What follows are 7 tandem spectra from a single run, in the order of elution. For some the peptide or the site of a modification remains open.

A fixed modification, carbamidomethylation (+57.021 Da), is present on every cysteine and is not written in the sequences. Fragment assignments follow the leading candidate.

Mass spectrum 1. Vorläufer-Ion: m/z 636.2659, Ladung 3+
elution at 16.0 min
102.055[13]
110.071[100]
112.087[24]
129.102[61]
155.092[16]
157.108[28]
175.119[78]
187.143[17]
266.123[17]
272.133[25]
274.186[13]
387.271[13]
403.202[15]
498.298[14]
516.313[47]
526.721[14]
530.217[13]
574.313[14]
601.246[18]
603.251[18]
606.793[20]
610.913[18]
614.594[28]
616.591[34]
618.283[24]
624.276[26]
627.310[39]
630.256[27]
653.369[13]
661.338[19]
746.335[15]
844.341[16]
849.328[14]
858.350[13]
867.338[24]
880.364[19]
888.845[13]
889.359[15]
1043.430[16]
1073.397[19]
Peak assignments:
y1 175.119
y2 274.186
y4 574.313
y5 661.338
y8++ 526.721
b2 266.123
y1-H2O 157.108
precursor-CH4SO+++ 614.594
precursor-NH3+++ 630.256
imm E 102.055
imm H 110.071
imm R-NH3 112.087
Call: HQNSSNGEDM(+15.99)ESHYVR at M+1 (fair)

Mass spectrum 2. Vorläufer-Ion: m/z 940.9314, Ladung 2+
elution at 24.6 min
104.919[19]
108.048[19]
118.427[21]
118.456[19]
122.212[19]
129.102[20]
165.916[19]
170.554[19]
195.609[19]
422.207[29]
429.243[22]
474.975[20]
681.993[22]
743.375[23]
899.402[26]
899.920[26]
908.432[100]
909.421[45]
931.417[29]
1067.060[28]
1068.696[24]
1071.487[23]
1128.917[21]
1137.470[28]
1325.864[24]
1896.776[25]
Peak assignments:
y3 422.207
y6 743.375
b4 429.243
b10 1137.470
y1-H2O 129.102
precursor-CH4SO++ 908.432
precursor-H2O++ 931.417
Call: KGDKDYDEADLAHM(+15.99)QK at M+1 (tentative)

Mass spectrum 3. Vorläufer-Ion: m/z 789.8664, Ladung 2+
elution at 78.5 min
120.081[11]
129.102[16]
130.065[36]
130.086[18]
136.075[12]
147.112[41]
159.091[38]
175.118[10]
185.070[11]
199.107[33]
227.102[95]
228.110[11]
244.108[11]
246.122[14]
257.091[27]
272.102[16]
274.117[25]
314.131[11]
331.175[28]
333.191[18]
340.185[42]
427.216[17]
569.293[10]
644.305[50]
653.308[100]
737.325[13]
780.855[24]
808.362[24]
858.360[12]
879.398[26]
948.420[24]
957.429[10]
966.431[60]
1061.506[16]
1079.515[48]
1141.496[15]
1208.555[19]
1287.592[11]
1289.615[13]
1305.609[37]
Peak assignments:
y1 147.112
y5 737.325
y6 808.362
y7 879.398
y8 966.431
y9 1079.515
y10 1208.555
y11 1305.609
y11++ 653.308
b2 274.117
y1-H2O 129.102
y1-NH3 130.086
y2-H2O 331.175
y8-H2O 948.420
y9-H2O 1061.506
y11-H2O 1287.592
y11-H2O++ 644.305
a2 246.122
precursor-H2O++ 780.855
internal PE-CO 199.107
internal PE 227.102
internal SPE 314.131
internal PEL 340.185
internal SPEL 427.216
internal PELSAA 569.293
imm W 159.091
Call: WSPELSAACEVW(+15.99)K (tentative)

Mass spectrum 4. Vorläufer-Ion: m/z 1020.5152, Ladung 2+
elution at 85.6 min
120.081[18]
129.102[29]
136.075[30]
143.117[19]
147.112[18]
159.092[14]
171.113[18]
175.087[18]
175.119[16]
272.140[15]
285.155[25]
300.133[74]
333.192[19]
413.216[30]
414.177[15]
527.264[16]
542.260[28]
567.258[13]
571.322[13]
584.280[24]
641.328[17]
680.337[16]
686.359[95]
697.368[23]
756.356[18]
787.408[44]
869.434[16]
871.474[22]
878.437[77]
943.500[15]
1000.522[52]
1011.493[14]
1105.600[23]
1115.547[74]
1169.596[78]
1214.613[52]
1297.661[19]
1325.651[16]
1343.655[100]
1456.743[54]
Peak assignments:
y1 147.112
y2 333.192
y6 686.359
y7 787.408
y9 943.500
y10 1000.522
y11 1115.547
y12 1214.613
y13 1343.655
y14 1456.743
y16++ 878.437
b2 171.113
b3 285.155
b5 584.280
b6 697.368
y1-H2O 129.102
y13-H2O 1325.651
y16-H2O++ 869.434
b5-NH3 567.258
b6-NH3 680.337
a2 143.117
internal PW(+15.99)-CO 272.140
internal PW(+15.99) 300.133
internal PW(+15.99)I 413.216
internal NPW(+15.99) 414.177
internal INPW(+15.99) 527.264
internal PW(+15.99)IE 542.260
internal PW(+15.99)IEV 641.328
internal PW(+15.99)IEVD 756.356
imm W 159.092
Call: GINPW(+15.99)IEVDGGVTPANAWK (fair) or GINP(+15.99)WIEVDGGVTPANAWK (speculative)

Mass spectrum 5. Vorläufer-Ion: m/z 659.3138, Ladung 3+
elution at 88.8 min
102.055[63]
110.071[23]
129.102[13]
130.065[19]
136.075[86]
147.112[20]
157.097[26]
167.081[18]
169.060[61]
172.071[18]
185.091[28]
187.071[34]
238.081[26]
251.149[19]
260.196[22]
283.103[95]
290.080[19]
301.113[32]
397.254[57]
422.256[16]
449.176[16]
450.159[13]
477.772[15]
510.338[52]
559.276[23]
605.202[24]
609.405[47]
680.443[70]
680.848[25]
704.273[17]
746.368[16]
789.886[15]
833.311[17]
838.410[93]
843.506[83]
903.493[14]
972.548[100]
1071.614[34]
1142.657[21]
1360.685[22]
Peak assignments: no ion series assigned
Call: no peptide assigned

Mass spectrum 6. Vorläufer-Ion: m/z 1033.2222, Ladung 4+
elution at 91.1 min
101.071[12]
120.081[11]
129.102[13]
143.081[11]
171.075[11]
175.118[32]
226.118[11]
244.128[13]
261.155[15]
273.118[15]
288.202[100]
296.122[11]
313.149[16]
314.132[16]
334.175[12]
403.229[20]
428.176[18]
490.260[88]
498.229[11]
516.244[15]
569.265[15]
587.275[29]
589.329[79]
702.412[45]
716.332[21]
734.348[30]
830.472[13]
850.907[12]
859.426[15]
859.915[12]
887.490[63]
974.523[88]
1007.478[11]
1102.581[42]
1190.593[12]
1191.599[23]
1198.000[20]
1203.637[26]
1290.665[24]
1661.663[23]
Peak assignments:
y1 175.118
y2 288.202
y3 403.229
y4 490.260
y5 589.329
y6 702.412
y7 830.472
y8 887.490
y9 974.523
y10 1102.581
y11 1203.637
y12 1290.665
y16++ 859.426
b2 143.081
b3 244.128
b6 516.244
b7 587.275
b8 734.348
y16-NH3++ 850.907
b3-H2O 226.118
b4-H2O 313.149
b6-H2O 498.229
b7-H2O 569.265
b8-H2O 716.332
internal SGQ 273.118
internal DPT-H2O 296.122
internal DPT 314.132
internal PTDN 428.176
imm Q 101.071
imm F 120.081
Call: AATSGQAFPQAVFDHWEM(+15.99)MSSDPTDNSTQSGQIVSDIR at M+2 (speculative) or AATSGQAFPQAVFDHWEMM(+15.99)SSDPTDNSTQSGQIVSDIR at M+2 (speculative) or AATSGQAFPQAVFDHW(+15.99)EMMSSDPTDNSTQSGQIVSDIR at M+2 (speculative)

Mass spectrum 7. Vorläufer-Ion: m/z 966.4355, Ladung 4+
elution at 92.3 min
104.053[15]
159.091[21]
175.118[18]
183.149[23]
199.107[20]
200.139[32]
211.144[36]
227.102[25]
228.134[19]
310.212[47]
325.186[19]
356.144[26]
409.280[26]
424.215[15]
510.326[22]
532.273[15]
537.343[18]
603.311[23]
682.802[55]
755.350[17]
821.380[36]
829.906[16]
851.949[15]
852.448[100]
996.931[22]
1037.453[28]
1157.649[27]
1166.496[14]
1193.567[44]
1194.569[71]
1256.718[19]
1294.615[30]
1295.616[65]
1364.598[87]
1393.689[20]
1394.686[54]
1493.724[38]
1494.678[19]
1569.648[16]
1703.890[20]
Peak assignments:
y1 175.118
y4 532.273
y5 603.311
y7 821.380
y9 1037.453
y10 1166.496
y12 1364.598
y12++ 682.802
b13 1569.648
b18-H2O++ 996.931
imm M 104.053
imm W 159.091
Call: LMDYGYHAPTM(+15.99)SWPVSGTLMIEPTESESMAELDR at M+2 (speculative) or LM(+15.99)DYGYHAPTMSWPVSGTLMIEPTESESMAELDR at M+2 (speculative) or LMDYGYHAPTMSW(+15.99)PVSGTLMIEPTESESMAELDR at M+2 (speculative)

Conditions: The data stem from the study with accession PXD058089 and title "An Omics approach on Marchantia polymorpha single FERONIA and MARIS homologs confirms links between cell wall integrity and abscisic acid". Source species: Marchantia polymorpha. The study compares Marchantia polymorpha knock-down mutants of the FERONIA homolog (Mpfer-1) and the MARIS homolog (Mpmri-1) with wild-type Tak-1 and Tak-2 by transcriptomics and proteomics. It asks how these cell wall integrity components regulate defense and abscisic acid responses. Proteins were digested with trypsin. The spectra come from Q Exactive Plus, and fragmentation was by HCD.